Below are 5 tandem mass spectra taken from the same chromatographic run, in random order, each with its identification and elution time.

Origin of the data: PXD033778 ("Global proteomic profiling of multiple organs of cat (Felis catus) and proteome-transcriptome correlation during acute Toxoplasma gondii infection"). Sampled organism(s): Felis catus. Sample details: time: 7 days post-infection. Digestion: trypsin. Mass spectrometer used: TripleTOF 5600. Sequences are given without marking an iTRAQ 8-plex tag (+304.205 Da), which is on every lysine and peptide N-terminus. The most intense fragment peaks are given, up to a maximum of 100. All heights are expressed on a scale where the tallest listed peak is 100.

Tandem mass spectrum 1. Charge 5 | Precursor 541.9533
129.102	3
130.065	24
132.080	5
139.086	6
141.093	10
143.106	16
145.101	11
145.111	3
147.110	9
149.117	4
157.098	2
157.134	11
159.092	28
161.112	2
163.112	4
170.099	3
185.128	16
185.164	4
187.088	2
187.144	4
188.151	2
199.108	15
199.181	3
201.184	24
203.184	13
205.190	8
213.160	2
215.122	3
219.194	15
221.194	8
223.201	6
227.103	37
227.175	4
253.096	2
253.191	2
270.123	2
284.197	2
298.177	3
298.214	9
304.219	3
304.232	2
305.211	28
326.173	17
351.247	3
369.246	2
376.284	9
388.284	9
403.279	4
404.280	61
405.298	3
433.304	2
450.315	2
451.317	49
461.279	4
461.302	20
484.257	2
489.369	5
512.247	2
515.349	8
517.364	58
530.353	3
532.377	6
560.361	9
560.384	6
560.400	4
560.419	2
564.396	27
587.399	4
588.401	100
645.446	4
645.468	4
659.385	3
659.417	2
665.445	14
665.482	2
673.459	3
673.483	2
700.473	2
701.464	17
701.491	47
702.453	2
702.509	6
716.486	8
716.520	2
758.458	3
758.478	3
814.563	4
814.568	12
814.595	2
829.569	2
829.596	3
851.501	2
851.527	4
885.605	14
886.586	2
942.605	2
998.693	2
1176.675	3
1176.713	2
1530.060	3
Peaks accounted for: 451.317 [y1], 564.396 [y2], 665.445 [y3], 851.527 [y4], 461.302 [y15^5], 404.280 [b1], 517.364 [b2], 588.401 [b3], 701.491 [b4], 814.568 [b5], 885.605 [b6], 998.693 [b7], 1530.060 [b9], 433.304 [y1-18], 376.284 [a1], 489.369 [a2], 560.400 [a3], 157.134 [int. LA-28], 185.128 [int. LA], 185.164 [int. LV-28], 199.108 [int. PE-28], 199.181 [int. LL-28], 213.160 [int. LV], 227.103 [int. PE], 227.175 [int. LL], 284.197 [int. ALV], 298.214 [int. LAL], 326.173 [int. PEV], 369.246 [int. ALLA], 512.247 [int. PEVW], 532.377 [int. VK], 159.092 [immonium W], 305.211 [tag ion]
Best candidate: VLALLALVKPEVWTLK
Estimated probability: 99%
Other possibilities: -
Recorded at 47.5 min

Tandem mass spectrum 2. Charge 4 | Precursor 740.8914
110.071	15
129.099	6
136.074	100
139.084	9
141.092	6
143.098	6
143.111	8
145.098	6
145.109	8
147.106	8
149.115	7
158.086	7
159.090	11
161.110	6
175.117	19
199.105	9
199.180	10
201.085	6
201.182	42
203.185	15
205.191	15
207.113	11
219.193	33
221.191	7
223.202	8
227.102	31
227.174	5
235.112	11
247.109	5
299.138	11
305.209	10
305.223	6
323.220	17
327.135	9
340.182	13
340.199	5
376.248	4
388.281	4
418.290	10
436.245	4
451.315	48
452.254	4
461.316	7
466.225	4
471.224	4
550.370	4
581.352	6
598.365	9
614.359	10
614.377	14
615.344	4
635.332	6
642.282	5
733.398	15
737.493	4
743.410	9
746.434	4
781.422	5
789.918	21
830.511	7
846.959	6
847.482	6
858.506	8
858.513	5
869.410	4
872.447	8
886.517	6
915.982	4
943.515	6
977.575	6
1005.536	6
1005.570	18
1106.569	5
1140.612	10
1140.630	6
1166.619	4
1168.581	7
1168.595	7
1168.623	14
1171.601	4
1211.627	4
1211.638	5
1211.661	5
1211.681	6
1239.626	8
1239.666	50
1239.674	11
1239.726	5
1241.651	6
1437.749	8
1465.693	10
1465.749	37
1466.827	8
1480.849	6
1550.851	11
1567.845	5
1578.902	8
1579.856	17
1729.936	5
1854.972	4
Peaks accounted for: 451.315 [y1], 614.377 [y2], 743.410 [y3], 943.515 [y5], 1106.569 [y6], 461.316 [b1], 598.365 [b2], 858.506 [b4], 1005.570 [b5], 1168.623 [b6], 1239.666 [b7], 1465.749 [b9], 789.918 [b10^2], 1854.972 [b12], 581.352 [b2-17], 781.422 [b10-17^2], 1140.630 [a6], 1211.661 [a7], 1437.749 [a9], 110.071 [immonium H], 136.074 [immonium Y]
Best candidate: RHPYFYAPELLYYAEEYK
Estimated probability: 99%
Other possibilities: -
Recorded at 38.0 min

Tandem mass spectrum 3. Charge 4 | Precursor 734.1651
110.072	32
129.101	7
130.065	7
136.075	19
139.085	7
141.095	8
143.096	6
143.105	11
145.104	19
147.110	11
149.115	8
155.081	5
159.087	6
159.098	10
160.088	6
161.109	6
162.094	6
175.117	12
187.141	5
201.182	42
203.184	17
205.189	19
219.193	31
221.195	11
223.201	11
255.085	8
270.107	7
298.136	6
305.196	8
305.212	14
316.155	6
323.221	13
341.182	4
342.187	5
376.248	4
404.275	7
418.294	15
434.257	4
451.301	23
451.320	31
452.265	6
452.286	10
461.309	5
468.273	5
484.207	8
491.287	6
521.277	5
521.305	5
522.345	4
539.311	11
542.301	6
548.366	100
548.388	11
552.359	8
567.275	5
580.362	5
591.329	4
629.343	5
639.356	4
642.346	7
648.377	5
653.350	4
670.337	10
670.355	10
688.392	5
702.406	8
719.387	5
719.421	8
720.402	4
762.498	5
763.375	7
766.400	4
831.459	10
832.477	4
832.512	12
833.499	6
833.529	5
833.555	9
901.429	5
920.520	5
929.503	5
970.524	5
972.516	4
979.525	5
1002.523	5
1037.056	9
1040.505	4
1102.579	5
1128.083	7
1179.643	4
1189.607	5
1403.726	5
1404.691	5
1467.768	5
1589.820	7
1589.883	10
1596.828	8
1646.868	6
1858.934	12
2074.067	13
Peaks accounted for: 451.320 [y1], 548.366 [y2], 762.498 [y4], 452.286 [b1], 539.311 [b2], 670.355 [b3], 702.406 [b7^2], 1589.883 [b9], 1646.868 [b10], 1858.934 [b12], 979.525 [b13^2], 521.305 [b2-18], 970.524 [b13-18^2], 1128.083 [b16-18^2], 270.107 [int. GPD], 920.520 [int. PGFKGE], 305.212 [tag ion]
Best candidate: FSMPGFKGEGPDVDVTLPK
Estimated probability: 90%
Other possibilities: -
Recorded at 33.5 min

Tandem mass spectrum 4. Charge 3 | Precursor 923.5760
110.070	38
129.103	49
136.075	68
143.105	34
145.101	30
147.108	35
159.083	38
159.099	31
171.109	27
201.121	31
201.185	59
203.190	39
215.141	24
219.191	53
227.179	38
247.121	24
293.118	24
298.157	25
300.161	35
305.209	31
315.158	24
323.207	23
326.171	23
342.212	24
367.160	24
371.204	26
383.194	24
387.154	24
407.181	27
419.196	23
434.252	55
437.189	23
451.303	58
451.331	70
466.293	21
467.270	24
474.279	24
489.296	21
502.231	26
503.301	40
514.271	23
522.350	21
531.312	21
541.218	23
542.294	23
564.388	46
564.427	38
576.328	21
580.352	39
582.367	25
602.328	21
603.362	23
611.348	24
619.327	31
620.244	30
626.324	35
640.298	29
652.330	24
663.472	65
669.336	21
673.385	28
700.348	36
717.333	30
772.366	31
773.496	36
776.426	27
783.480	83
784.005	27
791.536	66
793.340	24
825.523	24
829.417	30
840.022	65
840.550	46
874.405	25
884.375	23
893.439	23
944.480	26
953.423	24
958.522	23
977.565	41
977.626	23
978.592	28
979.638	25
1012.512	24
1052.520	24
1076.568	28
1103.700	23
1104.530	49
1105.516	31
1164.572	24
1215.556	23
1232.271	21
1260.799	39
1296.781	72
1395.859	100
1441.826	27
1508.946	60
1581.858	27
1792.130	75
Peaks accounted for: 663.472 [y3], 791.536 [y4], 977.626 [y5], 1260.799 [y8], 434.252 [b1], 1296.781 [b6], 1395.859 [b7], 1508.946 [b8], 783.480 [b9^2], 840.022 [b10^2], 1792.130 [b11], 136.075 [immonium Y]
Best candidate: EGKPYLVLGLLWQVIK
Estimated probability: 99%
Other possibilities: -
Recorded at 46.4 min

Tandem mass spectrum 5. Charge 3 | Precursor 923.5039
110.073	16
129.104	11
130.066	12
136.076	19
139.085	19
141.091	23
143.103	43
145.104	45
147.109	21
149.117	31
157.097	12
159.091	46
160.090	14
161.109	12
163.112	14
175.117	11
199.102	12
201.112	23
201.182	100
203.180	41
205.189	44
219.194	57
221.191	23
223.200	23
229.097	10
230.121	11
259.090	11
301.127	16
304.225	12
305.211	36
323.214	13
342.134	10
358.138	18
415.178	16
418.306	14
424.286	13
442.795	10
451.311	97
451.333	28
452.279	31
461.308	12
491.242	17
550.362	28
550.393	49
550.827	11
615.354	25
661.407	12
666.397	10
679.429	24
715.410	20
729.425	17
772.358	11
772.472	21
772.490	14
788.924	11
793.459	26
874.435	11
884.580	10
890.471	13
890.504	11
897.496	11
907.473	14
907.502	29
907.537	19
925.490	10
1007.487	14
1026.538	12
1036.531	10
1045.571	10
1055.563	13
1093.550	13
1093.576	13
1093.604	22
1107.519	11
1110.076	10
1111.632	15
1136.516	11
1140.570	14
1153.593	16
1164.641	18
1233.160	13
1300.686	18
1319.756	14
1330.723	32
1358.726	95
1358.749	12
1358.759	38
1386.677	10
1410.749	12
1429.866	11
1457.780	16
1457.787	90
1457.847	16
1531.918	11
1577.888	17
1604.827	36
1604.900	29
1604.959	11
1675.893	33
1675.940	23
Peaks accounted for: 451.311 [y1], 550.393 [y2], 679.429 [y3], 793.459 [y4], 907.502 [y5], 1093.604 [y6], 1164.641 [y7], 1410.749 [y9], 452.279 [b1], 884.580 [b2], 442.795 [b2^2], 550.827 [b4^2], 615.354 [b5^2], 1358.749 [b6], 1457.787 [b7], 1604.900 [b8], 1675.893 [b9], 1110.076 [b13^2], 661.407 [y3-18], 890.504 [y5-17], 1036.531 [b12-18^2], 424.286 [a1], 358.138 [int. NNE], 159.091 [immonium W], 305.211 [tag ion]
Best candidate: FKSEEEVFAWNNEVK
Estimated probability: 99%
Other possibilities: -
Recorded at 31.2 min